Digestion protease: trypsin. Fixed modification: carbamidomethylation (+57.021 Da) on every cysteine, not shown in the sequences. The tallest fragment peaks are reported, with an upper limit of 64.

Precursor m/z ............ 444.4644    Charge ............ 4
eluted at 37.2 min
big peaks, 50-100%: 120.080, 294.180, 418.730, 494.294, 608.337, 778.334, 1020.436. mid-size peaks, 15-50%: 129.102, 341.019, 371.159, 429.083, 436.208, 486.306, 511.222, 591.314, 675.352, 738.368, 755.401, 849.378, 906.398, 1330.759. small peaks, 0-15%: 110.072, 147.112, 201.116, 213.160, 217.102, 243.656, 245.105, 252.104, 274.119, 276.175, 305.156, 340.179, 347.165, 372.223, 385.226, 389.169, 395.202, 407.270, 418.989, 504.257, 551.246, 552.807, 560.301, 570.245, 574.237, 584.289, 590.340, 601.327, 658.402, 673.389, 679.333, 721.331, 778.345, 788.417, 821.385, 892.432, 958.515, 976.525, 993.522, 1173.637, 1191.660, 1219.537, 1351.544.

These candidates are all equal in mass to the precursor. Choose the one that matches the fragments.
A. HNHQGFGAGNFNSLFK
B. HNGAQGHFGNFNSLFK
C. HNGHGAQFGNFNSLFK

A. Matching b and y ions: 14 for A, 10 for B and 12 for C.

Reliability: 99%
Assigned peaks:
147.112,y1
294.180,y2
407.270,y3
494.294,y4
608.337,y5
755.401,y6
252.104,b2
389.169,b3
574.237,b5
721.331,b6
778.334,b7
849.378,b8
906.398,b9
1020.436,b10
129.102,y1-H2O
590.340,y5-H2O
591.314,y5-NH3
738.368,y6-NH3
371.159,b3-H2O
1351.544,b13-NH3
821.385,a8
110.072,imm. H
120.080,imm. F